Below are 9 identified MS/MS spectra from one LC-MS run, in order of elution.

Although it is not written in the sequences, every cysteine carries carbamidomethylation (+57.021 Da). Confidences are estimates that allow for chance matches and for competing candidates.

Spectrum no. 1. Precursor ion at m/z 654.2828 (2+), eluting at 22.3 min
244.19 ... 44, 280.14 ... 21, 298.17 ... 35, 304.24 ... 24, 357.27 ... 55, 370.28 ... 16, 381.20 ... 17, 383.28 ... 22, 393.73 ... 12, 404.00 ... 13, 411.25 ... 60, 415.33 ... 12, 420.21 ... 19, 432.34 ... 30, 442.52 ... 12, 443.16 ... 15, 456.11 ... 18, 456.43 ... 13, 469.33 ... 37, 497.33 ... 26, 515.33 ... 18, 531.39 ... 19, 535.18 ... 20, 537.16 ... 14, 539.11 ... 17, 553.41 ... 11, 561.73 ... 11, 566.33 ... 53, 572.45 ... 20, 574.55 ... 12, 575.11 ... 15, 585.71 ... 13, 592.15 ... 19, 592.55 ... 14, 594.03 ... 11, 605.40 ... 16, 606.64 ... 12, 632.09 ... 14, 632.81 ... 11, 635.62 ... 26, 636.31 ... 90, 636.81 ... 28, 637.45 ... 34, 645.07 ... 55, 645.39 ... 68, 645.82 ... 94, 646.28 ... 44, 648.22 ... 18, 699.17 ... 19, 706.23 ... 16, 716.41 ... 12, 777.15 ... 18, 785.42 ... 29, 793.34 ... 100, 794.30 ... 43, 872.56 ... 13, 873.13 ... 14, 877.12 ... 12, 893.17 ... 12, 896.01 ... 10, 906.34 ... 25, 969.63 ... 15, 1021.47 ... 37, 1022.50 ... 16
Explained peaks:
y7: 793.34
p-H2O++: 645.39
y7 iso1: 794.30
y9: 1021.47
y4: 432.34
b5-H2O: 497.33
y8: 906.34
y2: 304.24
y5: 592.15
b5: 515.33
y6: 706.23
y9 iso1: 1022.50
b7: 716.41
Peptide call: TGQDLSNCGAER [very strong, 99%]
Modified residues: only the fixed ones; Bond coverage: 7 of 11; Neutral mass: 1306.551 Da

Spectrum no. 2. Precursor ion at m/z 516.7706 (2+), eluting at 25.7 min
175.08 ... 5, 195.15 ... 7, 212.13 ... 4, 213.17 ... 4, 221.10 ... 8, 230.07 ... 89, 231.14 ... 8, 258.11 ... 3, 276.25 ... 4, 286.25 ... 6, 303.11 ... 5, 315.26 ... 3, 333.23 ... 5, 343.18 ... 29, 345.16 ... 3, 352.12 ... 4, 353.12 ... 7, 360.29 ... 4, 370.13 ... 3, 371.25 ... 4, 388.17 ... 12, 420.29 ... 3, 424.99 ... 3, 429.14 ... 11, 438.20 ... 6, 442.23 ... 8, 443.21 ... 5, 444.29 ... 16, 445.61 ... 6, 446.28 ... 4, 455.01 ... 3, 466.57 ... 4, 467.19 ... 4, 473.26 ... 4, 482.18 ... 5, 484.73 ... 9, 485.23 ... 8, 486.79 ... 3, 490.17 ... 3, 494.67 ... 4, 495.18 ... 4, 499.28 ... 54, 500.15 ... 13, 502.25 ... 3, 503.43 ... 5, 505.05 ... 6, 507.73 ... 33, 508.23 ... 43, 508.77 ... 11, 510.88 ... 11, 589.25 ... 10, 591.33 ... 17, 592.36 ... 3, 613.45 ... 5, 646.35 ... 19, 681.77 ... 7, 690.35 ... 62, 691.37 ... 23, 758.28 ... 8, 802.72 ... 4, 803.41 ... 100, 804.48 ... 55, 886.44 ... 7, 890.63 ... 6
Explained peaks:
y7: 803.41
b2: 230.07
y6: 690.35
y7 iso1: 804.48
p-H2O++: 508.23
b3: 343.18
y6 iso1: 691.37
y5: 591.33
y4: 444.29
b5: 589.25
b4: 442.23
b8: 886.44
b2-H2O: 212.13
y2: 276.25
y2-H2O: 258.11
y5 iso1: 592.36
a3: 315.26
Peptide call: TQIVM[Oxidation]PAEK [very strong, 99%]
Modified residues: oxidation on M5; Bond coverage: 6 of 8; Neutral mass: 1031.527 Da

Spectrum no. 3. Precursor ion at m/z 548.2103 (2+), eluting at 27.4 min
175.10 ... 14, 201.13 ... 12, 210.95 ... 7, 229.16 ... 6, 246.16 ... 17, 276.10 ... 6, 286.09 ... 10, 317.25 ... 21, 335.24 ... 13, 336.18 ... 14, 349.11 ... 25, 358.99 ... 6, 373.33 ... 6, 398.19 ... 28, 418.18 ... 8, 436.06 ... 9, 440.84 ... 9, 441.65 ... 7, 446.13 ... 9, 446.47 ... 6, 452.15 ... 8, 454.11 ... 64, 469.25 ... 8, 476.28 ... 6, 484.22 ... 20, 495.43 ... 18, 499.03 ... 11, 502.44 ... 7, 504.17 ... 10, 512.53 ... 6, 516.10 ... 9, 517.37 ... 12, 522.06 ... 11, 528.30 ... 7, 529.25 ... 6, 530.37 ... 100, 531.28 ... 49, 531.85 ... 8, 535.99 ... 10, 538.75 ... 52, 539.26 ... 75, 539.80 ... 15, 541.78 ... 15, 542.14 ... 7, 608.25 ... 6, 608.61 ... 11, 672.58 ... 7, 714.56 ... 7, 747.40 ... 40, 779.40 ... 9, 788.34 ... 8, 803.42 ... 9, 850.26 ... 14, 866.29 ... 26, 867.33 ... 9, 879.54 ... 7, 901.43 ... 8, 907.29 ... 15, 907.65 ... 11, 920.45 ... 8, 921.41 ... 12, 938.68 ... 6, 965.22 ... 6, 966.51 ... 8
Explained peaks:
p-H2O++: 539.26
y8++: 454.11
y7: 747.40
b3: 349.11
y3: 317.25
y2: 246.16
y8: 907.29
b8: 850.26
y1: 175.10
y5: 517.37
b9: 921.41
b4-H2O: 446.13
b7: 779.40
a4: 436.06
y2-NH3: 229.16
Peptide call: GMCDDAEAAR [very strong, 99%]
Modified residues: only the fixed ones; Bond coverage: 6 of 9; Neutral mass: 1094.406 Da

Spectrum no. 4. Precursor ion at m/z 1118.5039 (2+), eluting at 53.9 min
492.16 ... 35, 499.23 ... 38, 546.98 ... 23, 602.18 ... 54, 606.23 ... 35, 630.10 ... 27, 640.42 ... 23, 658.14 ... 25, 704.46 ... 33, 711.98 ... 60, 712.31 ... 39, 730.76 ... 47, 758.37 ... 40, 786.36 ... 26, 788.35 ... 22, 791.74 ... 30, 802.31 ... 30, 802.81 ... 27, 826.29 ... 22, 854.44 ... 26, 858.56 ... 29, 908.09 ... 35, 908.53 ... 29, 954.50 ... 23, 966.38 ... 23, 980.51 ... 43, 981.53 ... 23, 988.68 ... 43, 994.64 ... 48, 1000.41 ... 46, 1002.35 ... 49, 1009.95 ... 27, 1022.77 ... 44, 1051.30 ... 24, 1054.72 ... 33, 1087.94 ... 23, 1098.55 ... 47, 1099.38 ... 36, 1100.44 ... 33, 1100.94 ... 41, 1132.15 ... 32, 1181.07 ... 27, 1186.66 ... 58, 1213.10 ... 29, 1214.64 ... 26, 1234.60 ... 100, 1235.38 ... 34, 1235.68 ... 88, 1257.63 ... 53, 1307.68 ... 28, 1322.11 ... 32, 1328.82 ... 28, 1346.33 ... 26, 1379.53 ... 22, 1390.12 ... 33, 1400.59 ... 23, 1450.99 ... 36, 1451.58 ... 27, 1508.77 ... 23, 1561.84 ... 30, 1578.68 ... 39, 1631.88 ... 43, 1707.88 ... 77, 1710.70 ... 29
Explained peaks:
y13: 1234.60
y18: 1707.88
b13: 1186.66
b14: 1257.63
b11: 1002.35
y17: 1578.68
y6: 606.23
y4: 492.16
y9: 908.53
b15: 1328.82
b9: 786.36
y18++: 854.44
b7: 658.14
b7-H2O: 640.42
Peptide call: IASSVAEGADTPSAASSQGGEMGR [strong, 90%]
Modified residues: none; Bond coverage: 9 of 23; Neutral mass: 2234.993 Da

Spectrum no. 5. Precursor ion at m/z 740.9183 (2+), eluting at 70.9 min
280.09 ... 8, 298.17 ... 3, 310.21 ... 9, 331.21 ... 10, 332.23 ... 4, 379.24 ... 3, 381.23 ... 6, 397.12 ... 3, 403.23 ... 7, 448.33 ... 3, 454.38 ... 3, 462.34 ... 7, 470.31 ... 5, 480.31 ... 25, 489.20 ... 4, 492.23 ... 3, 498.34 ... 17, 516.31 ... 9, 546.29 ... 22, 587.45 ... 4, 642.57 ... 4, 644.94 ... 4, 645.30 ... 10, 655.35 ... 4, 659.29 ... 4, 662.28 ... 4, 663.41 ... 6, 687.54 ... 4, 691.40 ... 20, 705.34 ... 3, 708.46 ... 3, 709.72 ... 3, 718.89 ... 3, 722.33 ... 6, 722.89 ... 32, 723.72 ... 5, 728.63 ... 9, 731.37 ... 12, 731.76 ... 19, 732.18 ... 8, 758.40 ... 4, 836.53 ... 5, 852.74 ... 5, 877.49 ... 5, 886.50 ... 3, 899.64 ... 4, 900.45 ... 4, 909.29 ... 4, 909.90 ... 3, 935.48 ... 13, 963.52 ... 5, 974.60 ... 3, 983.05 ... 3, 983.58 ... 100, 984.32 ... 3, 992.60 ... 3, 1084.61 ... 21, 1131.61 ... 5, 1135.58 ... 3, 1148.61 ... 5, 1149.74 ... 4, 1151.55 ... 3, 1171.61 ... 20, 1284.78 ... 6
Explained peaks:
y11: 983.58
b5-H2O: 480.31
y6: 546.29
y12: 1084.61
y13: 1171.61
y15++: 691.40
p-H2O++: 731.76
b5: 498.34
b10: 935.48
y7: 645.30
b3: 310.21
y14: 1284.78
b9: 836.53
a5: 470.31
y5: 489.20
y8: 758.40
b11: 992.60
b4: 397.12
y10: 886.50
b11-H2O: 974.60
b4-H2O: 379.24
b8-H2O: 705.34
Peptide call: VPLSTPGALVGPTSGK [very strong, 99%]
Modified residues: none; Bond coverage: 10 of 15; Neutral mass: 1479.822 Da

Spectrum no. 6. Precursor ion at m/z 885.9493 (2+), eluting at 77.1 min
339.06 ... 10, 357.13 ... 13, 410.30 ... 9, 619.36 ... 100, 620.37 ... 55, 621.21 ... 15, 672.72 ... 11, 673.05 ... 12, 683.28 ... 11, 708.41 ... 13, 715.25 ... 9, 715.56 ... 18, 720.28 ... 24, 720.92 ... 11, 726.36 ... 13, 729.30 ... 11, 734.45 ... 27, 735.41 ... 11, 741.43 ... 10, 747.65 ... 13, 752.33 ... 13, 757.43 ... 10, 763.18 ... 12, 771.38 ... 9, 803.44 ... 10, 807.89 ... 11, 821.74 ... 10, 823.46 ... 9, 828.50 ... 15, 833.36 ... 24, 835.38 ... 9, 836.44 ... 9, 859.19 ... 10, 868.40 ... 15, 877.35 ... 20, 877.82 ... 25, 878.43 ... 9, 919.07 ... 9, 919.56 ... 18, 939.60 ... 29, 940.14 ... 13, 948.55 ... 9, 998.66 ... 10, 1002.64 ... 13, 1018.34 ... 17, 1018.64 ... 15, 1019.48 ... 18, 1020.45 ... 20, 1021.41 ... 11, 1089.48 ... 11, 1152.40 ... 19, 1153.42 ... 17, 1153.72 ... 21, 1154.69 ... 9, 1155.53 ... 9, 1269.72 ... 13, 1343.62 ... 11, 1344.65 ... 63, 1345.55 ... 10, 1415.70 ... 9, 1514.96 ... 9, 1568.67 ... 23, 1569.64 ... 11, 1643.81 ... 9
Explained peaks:
y5: 619.36
y6: 734.45
b11-NH3: 1020.45
b12: 1152.40
y9: 1019.48
b12 iso1: 1153.42
b8: 752.33
b3: 357.13
b11-NH3 iso1: 1021.41
y6 iso1: 735.41
y13: 1343.62
y15++: 757.43
y16++: 821.74
b3-H2O: 339.06
b9: 823.46
y8: 948.55
y7: 835.38
b4-H2O: 410.30
b15-H2O: 1415.70
Peptide call: EQVAPAGVALTDPPSYR [very strong, 99%]
Modified residues: none; Bond coverage: 9 of 16; Neutral mass: 1769.884 Da

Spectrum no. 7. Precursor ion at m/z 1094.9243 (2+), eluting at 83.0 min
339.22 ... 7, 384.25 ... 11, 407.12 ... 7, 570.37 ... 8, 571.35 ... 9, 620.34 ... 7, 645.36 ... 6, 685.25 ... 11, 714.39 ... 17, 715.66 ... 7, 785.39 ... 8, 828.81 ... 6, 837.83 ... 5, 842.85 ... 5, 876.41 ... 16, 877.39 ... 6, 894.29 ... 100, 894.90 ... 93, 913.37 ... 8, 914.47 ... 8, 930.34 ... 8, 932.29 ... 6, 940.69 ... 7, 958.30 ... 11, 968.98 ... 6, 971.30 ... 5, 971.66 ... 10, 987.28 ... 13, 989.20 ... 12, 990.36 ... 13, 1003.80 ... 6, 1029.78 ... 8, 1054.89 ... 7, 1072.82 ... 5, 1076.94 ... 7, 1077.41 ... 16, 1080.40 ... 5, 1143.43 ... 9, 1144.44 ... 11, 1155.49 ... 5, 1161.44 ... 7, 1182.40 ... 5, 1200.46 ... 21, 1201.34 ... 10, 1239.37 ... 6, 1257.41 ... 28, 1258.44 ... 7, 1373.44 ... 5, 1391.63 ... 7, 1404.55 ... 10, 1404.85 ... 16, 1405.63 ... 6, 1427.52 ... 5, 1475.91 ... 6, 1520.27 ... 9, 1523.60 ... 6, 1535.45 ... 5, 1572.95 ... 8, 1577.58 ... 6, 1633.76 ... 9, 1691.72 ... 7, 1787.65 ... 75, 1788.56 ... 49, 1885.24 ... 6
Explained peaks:
y18++: 894.29
y18: 1787.65
y18 iso1: 1788.56
y12: 1257.41
y11: 1200.46
y21++: 987.28
b5-H2O: 384.25
b14-NH3: 1144.44
y6: 685.25
y20++: 958.30
y13: 1404.55
y11 iso1: 1201.34
y16: 1633.76
y10: 1143.43
b10: 785.39
y5: 570.37
b11-H2O: 914.47
y8: 913.37
b16: 1391.63
b14: 1161.44
y12-H2O++: 620.34
b11: 932.29
y12-H2O: 1239.37
y11-H2O: 1182.40
b16-H2O: 1373.44
b12-H2O: 971.30
Peptide call: ESGGAPGGGDFGGDDDLDGHDEL [very strong, 99%]
Modified residues: none; Bond coverage: 13 of 22; Neutral mass: 2187.834 Da

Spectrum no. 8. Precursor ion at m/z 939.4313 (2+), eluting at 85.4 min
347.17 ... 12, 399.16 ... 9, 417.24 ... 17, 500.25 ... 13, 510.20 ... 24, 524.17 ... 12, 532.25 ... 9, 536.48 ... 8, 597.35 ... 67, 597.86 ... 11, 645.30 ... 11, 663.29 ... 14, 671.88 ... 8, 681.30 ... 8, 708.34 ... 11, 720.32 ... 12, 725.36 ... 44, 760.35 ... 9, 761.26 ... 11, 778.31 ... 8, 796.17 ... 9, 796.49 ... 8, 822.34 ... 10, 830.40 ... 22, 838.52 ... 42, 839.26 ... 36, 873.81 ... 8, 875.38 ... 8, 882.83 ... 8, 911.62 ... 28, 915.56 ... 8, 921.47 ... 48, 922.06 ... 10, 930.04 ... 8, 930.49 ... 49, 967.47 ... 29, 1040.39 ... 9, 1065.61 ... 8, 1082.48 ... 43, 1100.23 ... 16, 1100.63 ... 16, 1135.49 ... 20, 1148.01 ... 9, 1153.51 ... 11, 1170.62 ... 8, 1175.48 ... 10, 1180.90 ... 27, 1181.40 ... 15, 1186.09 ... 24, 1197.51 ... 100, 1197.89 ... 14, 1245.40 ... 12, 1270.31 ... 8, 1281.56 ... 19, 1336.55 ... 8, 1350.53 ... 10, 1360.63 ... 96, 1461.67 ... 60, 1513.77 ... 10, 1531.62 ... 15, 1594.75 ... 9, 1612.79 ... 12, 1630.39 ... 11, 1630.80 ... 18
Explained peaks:
y10: 1197.51
y11: 1360.63
y5: 597.35
y12: 1461.67
p-H2O++: 930.49
y6: 725.36
y9: 1082.48
y7: 838.52
y14++: 839.26
y8: 967.47
y4: 510.20
b10-H2O: 1135.49
b11: 1281.56
b14: 1630.80
b4: 417.24
b13: 1531.62
b6-H2O: 663.29
b5-H2O: 500.25
b14-H2O: 1612.79
y3: 347.17
b10: 1153.51
y6-NH3: 708.34
b12-H2O: 1350.53
b9: 1040.39
b4-H2O: 399.16
y15++: 882.83
b6: 681.30
b7-H2O: 778.31
y11-H2O++: 671.88
Peptide call: LSSETYDDELQSYVTK [very strong, 99%]
Modified residues: none; Bond coverage: 13 of 15; Neutral mass: 1876.848 Da

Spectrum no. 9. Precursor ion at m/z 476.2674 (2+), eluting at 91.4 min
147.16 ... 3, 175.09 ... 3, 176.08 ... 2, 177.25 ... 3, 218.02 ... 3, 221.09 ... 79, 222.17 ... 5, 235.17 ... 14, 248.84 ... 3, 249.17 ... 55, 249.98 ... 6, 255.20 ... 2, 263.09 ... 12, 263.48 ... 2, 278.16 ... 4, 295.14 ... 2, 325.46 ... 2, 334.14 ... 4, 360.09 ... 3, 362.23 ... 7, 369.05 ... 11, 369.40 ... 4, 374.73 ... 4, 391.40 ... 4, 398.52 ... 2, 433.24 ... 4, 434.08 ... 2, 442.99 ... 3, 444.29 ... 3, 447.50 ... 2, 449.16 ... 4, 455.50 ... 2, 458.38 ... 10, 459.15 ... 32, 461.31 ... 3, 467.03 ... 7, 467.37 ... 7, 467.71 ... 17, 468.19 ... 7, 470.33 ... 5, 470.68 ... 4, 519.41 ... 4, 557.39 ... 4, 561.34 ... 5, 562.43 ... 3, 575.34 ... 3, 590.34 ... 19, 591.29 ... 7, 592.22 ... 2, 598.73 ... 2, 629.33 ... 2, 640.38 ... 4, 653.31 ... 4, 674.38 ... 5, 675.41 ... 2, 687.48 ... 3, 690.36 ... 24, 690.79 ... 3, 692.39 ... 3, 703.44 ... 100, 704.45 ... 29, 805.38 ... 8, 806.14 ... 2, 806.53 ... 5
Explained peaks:
y6: 703.44
a2: 221.09
b2: 249.17
y6 iso1: 704.45
y5: 590.34
b7: 805.38
y5 iso1: 591.29
b3: 362.23
b5: 561.34
b6: 674.38
y4: 519.41
y2: 278.16
y3: 391.40
b4: 433.24
a3: 334.14
y1: 147.16
b6 iso1: 675.41
Peptide call: TFLAQLMK [very strong, 99%]
Modified residues: none; Bond coverage: 6 of 7; Neutral mass: 950.520 Da

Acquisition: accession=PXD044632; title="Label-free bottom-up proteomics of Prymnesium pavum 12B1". Taxon: Prymnesium parvum. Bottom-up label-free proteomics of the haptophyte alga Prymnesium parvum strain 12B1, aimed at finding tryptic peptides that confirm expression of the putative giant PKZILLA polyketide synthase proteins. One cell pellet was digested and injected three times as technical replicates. Experimental condition: strain: 12B1; material: lyophilized cell pellet; extract: tryptic peptides (urea/SDS lysate). Peptides were produced with trypsin as the protease. Run on Orbitrap Fusion, fragmented with CID. Fragment tolerance: 0.5 m/z.